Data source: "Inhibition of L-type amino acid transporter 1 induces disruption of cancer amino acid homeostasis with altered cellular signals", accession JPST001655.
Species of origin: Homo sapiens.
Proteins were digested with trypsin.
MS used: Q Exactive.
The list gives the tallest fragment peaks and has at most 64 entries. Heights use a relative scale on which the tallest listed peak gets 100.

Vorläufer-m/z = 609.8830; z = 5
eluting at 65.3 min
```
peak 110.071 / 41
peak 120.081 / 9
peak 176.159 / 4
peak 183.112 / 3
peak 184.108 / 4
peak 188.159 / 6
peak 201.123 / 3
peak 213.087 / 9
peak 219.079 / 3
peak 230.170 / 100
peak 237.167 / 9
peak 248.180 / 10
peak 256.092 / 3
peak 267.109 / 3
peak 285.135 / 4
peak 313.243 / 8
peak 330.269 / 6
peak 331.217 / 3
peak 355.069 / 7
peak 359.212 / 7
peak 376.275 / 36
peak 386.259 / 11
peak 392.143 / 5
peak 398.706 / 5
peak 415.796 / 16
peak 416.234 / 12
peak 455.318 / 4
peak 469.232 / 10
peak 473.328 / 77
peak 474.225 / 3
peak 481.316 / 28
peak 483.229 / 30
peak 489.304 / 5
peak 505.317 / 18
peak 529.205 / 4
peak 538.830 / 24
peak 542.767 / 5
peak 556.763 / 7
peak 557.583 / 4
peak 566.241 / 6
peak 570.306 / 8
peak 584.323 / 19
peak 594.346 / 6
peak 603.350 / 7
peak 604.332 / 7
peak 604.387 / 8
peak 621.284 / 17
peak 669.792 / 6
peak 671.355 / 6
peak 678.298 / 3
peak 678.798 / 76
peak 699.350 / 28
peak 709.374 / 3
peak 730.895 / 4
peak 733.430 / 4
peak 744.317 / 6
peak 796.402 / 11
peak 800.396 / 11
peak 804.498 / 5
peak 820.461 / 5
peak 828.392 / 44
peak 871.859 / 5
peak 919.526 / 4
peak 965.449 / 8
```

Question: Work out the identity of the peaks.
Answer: 376.28 -> y1, 473.33 -> y2, 237.17 -> y2²⁺, 415.80 -> y3²⁺, 481.32 -> y4²⁺, 538.83 -> y5²⁺, 603.35 -> y6²⁺, 359.21 -> b1, 416.23 -> b2, 570.31 -> b4, 699.35 -> b5, 828.39 -> b6, 965.45 -> b7, 483.23 -> b7²⁺, 556.76 -> b8²⁺, 621.28 -> b9²⁺, 678.80 -> b10²⁺, 744.32 -> b11²⁺, 455.32 -> y2-H2O, 594.35 -> y6-H2O²⁺, 730.90 -> y9-H3PO4²⁺, 474.23 -> b7-H2O²⁺, 669.79 -> b10-H2O²⁺, 871.86 -> b14-H3PO4²⁺, 331.22 -> a1, 671.36 -> a5, 800.40 -> a6, 267.11 -> internal EH, 285.14 -> internal HF, 392.14 -> internal FED, 489.30 -> internal MK[TMT6plex], 529.21 -> internal HFED, 604.33 -> internal DMK[TMT6plex], 110.07 -> immonium H, 120.08 -> immonium F, 230.17 -> intact tag

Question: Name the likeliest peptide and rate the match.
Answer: [TMT6plex]-EGPGEEHFEDMAS[Phospho]DEDMK[TMT6plex]PK[TMT6plex] (very strong)

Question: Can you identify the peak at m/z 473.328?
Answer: What appears at m/z 473.328 is y2, namely the last 2 residues (PK), charge 1+.

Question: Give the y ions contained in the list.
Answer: y1, y2, y3, y4, y5 and y6.